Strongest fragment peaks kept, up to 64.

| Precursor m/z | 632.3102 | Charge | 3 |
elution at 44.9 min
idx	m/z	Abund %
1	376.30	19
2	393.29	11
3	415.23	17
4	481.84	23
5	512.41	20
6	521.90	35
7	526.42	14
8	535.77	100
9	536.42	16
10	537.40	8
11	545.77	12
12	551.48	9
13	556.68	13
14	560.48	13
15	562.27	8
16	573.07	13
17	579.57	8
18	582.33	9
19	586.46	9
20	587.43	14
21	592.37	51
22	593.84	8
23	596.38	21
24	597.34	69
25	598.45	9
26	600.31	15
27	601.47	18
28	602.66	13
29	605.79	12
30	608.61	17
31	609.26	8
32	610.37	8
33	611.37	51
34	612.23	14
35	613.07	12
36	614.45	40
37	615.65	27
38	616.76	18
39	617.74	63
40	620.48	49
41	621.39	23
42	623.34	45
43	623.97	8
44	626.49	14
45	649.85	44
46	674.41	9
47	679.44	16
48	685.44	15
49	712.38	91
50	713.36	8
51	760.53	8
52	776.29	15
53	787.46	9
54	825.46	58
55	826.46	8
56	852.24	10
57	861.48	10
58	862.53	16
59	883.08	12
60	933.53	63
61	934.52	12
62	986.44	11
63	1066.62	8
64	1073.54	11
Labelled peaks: 526.42 (y4), 597.34 (y5 +A), 712.38 (y6 +N(deam)), 825.46 (y7 +L), 481.84 (y8²⁺ +H), 545.77 (y10²⁺ +GA), 611.37 (y11²⁺ +M), 587.43 (b3 +(tmt)-EVE), 674.41 (b4 +S), 862.53 (b6 +MG), 933.53 (b7 +A), 535.77 (b8²⁺ +H), 592.37 (b9²⁺ +L), 649.85 (b10²⁺ +N(deam)), 685.44 (b11²⁺ +A), 787.46 (b5-H2O), 626.49 (parent-H2O³⁺), 598.45 (y5 isotope), 713.36 (y6 isotope), 826.46 (y7 isotope), 934.52 (b7 isotope)
Best candidate: (tmt)-EVESMGAHLN(deam)AYSTR, probability 0.99
Modified residues: a TMT 6/10/11-plex tag on the N-terminus and deamidation on N10
Elemental formula: C77[13C]4H128N21[15N]O28S
Monoisotopic mass: 1893.9094 Da
Mass error: -0.3 ppm
Cleavages seen: 9 of 14
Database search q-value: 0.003
Source protein: Cytochrome b-c1 complex subunit 1, mitochondrial (UQCRC1, P31930)
Measured neutral mass: 1893.909 Da

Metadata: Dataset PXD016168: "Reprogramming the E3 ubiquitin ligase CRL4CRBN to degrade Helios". The sample originates from Homo sapiens. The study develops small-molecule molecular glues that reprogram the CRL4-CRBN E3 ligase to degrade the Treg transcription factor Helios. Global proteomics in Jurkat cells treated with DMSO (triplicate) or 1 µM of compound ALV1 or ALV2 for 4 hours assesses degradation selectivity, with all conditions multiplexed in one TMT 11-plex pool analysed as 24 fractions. Sample details: run type: fraction series; strain: Jurkat; material: cells; health: T-cell acute lymphoblastic leukemia cell line; time: 4 hours; tmt channels: vehicle (DMSO) x3, ALV1 1 µM, ALV2 1 µM; fraction: 23. Enzyme: trypsin. Run on Orbitrap Fusion Lumos, fragmented with CID. Fragment masses are of low resolution, good to about 0.5 m/z.